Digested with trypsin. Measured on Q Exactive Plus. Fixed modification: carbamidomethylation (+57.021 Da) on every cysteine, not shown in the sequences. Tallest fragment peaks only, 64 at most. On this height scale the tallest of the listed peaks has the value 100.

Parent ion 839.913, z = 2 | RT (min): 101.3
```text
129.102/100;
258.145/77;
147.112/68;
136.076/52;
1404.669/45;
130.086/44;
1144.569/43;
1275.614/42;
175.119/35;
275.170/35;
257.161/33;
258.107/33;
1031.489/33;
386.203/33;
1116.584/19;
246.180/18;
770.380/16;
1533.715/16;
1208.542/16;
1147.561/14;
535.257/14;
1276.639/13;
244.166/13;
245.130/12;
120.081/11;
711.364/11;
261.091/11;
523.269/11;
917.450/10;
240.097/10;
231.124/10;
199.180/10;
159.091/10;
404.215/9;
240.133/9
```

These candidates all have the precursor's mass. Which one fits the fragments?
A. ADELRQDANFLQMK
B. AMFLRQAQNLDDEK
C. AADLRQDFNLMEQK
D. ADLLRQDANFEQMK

C
Number of matched b and y ions: 1 for A, 1 for B, 12 for C and 3 for D.

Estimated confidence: very strong, 99%
Peak annotations: 147.11 -> y(1) | 275.17 -> y(2) | 404.22 -> y(3) | 535.26 -> y(4) | 711.36 -> y(11)^2 | 258.11 -> b(3) | 770.38 -> b(7) | 917.45 -> b(8) | 1031.49 -> b(9) | 1144.57 -> b(10) | 1275.61 -> b(11) | 1404.67 -> b(12) | 129.10 -> y(1)-H2O | 130.09 -> y(1)-NH3 | 257.16 -> y(2)-H2O | 258.15 -> y(2)-NH3 | 386.20 -> y(3)-H2O | 240.10 -> b(3)-H2O | 1116.58 -> a(10) | 245.13 -> int. LM | 261.09 -> int. ME | 120.08 -> imm F